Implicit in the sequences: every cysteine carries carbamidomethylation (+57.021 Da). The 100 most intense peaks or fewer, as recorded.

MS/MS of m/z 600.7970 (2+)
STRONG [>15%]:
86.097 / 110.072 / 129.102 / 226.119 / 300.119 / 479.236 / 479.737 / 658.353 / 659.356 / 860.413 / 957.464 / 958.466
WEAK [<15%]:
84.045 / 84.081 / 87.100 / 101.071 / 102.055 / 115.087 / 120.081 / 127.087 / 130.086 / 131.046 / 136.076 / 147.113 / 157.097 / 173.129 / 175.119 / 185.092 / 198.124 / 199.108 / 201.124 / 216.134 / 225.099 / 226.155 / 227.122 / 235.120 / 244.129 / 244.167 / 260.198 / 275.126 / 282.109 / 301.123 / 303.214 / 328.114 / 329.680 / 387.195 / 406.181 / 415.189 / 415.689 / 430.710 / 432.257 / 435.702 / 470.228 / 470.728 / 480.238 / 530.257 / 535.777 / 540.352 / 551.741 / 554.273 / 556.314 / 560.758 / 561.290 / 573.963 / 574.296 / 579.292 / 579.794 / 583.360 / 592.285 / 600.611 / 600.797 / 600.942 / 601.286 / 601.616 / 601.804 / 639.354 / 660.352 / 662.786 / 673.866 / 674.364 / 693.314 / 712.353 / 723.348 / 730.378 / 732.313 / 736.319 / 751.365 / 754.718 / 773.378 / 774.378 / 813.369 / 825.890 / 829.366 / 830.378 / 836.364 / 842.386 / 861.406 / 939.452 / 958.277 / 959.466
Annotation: 147.113 = y1, 303.214 = y2, 432.257 = y3, 658.353 = y5, 329.680 = y5++, 773.378 = y6, 387.195 = y6++, 860.413 = y7, 430.710 = y7++, 957.464 = y8, 479.236 = y8++, 535.777 = y9++, 131.046 = b1, 244.129 = b2, 129.102 = y1-H2O, 130.086 = y1-NH3, 939.452 = y8-H2O, 470.228 = y8-H2O++, 226.119 = b2-H2O, 216.134 = a2, 592.285 = prec-NH3++, 600.797 = prec++, 157.097 = internal PS-CO, 185.092 = internal PS, 282.109 = internal PSD-H2O, 300.119 = internal PSD, 84.045 = E-H2O immonium, 84.081 = K-NH3 immonium, 86.097 = L/I immonium, 102.055 = E immonium, 87.100 = L/I immonium isotope, 227.122 = b2-H2O isotope, 301.123 = internal PSD isotope, 470.728 = y8-H2O++ isotope, 479.737 = y8++ isotope, 480.238 = y8++ 2nd isotope, 659.356 = y5 isotope, 774.378 = y6 isotope, 958.466 = y8 isotope, 959.466 = y8 2nd isotope
Candidates:
#1 [Carbamyl]-SIPSDPEERK | 99%
Mods: carbamylation on the N-terminus | Chemical formula: C49H81N15O20 | Precursor mass error: +1.0 ppm | Bonds covered: 8 of 9 | Protein match: Chromodomain-helicase-DNA-binding protein 1 (CHD1, O14646) | Location: 1227-1236 | Taxon: Homo sapiens | Measured neutral mass: 1199.579 Da

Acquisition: The sample was prepared from Homo sapiens. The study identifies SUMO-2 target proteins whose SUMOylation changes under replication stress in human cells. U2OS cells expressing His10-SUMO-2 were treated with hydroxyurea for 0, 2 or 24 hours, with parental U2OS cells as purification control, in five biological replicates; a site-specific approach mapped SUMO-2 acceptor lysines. The digestion used trypsin. Fragmentation type: HCD.